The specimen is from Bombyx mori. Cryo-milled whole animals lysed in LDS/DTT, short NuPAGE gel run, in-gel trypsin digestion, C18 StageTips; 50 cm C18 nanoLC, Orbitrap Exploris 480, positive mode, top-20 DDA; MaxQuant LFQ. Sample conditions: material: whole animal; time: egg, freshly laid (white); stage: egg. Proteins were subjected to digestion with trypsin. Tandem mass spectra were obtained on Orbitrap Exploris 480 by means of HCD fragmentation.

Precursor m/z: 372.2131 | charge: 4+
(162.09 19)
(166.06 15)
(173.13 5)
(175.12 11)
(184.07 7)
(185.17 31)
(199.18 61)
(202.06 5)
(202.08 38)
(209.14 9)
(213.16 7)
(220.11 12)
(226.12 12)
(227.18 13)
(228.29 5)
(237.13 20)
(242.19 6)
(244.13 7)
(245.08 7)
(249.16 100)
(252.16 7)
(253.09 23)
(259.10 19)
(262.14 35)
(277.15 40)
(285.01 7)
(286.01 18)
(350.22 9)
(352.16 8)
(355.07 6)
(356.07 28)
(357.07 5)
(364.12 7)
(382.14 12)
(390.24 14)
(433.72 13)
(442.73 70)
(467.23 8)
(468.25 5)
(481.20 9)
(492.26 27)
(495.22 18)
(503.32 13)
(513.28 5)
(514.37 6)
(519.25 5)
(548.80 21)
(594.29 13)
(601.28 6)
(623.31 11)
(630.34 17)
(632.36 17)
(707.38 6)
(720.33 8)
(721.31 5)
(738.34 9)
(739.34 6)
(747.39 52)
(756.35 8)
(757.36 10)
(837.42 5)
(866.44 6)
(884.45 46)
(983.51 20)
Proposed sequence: IIYLVHDELKDK
Confidence in the match: 99%
Calculated monoisotopic mass: 1484.8239 Da
Precursor mass error: -0.4 ppm
Explained intensity: 68%
Bonds covered: 9 of 11
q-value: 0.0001
Protein match: Proteasome subunit alpha type (732922, Q1HQ44)
Location: 197-208
Observed mass: 1484.823 Da
Order not fixed by the main ion series: D11-K12
Labelled peaks: [(185.17, "internal LV-CO"), (199.18, "a2"), (209.14, "internal VH-CO"), (213.16, "internal LV"), (227.18, "b2"), (237.13, "internal VH"), (242.19, "internal LK"), (244.13, "y2-H2O"), (245.08, "internal DE"), (249.16, "internal IY-CO"), (252.16, "y4 2+"), (253.09, "internal HD"), (262.14, "y2"), (277.15, "internal IY"), (350.22, "internal LVH"), (352.16, "internal VHD"), (364.12, "internal HDE-H2O"), (382.14, "internal HDE"), (390.24, "b3"), (433.72, "y7-H2O 2+"), (442.73, "y7 2+"), (481.20, "internal VHDE"), (492.26, "b8 2+"), (503.32, "b4"), (513.28, "internal YLVH"), (548.80, "b9 2+"), (630.34, "y10 2+"), (632.36, "y5"), (747.39, "y6"), (866.44, "y7-H2O"), (884.45, "y7"), (983.51, "b8")]